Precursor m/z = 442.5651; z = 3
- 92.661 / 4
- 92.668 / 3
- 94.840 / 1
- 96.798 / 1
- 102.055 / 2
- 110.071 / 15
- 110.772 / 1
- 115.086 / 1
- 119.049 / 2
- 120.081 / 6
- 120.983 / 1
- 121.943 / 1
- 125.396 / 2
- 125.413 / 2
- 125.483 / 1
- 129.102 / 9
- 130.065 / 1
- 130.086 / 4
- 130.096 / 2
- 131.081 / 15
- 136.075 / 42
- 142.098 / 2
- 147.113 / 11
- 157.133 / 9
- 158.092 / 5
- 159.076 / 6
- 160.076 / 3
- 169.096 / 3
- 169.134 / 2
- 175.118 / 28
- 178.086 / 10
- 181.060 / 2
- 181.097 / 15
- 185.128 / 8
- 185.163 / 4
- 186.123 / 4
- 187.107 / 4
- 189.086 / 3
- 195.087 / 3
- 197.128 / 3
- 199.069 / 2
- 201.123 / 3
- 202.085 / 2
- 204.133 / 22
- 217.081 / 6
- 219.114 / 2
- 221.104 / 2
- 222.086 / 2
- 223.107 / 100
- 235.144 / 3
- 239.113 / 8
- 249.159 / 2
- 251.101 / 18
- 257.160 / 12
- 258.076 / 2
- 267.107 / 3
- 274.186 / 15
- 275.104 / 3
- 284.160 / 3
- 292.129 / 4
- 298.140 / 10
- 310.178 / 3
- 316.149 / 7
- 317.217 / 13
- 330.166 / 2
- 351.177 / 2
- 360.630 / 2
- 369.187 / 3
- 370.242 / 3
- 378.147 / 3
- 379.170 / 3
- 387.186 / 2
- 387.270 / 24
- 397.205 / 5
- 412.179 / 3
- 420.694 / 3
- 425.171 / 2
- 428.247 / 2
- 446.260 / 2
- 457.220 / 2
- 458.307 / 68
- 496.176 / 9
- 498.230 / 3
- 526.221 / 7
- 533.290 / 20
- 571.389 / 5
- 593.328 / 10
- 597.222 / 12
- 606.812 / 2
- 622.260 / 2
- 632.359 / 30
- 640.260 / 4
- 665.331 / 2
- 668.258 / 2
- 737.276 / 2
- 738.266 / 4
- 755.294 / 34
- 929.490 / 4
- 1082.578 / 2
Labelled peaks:
ion	m/z
y1 +R	175.118
y2 +V	274.186
y3 +L	387.270
y4 +A	458.307
y5 +I	571.389
y8 +END	929.490
b2 +SA	159.076
b5 +THE	526.221
b6 +N	640.260
b7 +D	755.294
b7++	378.147
y1-NH3	158.092
y2-NH3	257.160
y3-NH3	370.242
b4-H2O	379.170
b6-H2O	622.260
b7-H2O	737.276
b7-NH3	738.266
a2	131.081
a5	498.230
int HEND	496.176
E immonium	102.055
H immonium	110.071
Possible identities:
  SATHENDIALVR 99%
Modified residues: none
Chemical formula: C55H92N18O20
Monoisotopic mass: 1324.6735 Da
Explained intensity: 35%
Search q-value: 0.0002
Organism: Homo sapiens

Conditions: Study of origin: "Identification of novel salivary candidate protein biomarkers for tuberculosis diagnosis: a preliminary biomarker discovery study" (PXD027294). The sample was obtained from Homo sapiens. Conditions of this sample: material: saliva. Cleavage enzyme: trypsin. Instrument: Q Exactive; fragmentation: HCD.